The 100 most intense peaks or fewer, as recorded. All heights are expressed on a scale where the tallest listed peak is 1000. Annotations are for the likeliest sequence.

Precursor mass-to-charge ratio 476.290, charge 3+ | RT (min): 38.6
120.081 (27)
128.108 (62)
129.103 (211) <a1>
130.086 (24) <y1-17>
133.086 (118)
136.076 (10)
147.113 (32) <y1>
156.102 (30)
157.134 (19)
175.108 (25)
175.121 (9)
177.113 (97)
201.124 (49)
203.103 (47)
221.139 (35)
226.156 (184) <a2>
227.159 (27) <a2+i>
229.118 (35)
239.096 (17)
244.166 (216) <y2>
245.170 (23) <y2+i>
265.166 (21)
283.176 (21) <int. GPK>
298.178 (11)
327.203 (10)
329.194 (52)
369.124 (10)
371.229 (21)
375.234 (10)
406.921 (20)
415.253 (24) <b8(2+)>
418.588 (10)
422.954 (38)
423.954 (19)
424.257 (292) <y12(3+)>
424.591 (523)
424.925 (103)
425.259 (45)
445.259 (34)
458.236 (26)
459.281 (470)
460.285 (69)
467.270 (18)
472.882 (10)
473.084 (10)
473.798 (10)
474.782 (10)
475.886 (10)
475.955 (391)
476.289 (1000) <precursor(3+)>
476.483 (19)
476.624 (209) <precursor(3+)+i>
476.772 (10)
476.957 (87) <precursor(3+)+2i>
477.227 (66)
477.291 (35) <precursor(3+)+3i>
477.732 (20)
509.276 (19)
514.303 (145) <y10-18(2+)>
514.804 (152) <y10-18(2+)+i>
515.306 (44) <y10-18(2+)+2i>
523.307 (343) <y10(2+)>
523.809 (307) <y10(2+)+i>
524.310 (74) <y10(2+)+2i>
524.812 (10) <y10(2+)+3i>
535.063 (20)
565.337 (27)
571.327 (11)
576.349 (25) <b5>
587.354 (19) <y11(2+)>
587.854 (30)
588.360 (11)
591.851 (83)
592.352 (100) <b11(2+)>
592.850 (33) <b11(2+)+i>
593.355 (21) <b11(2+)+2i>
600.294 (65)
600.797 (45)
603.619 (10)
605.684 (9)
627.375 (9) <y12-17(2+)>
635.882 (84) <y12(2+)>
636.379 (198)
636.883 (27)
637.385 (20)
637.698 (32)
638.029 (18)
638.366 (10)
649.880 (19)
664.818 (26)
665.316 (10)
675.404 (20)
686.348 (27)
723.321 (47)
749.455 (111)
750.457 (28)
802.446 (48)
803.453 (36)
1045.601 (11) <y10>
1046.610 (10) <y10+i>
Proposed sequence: (carb)-LPKPPVGPKPEPK, 90%
PTMs: carbamylation on the N-terminus
Explained intensity: 51%
Cleavages seen: 7 of 12
Protein match: Signal-transducing adaptor protein 2 (STAP2, Q9UGK3)
Location: 348-360
Species: Homo sapiens
Residues the ladder does not order: V6-P8, K9-E11

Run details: The sample derives from Homo sapiens. Peptides were generated by digestion with trypsin. The fragments were produced by HCD.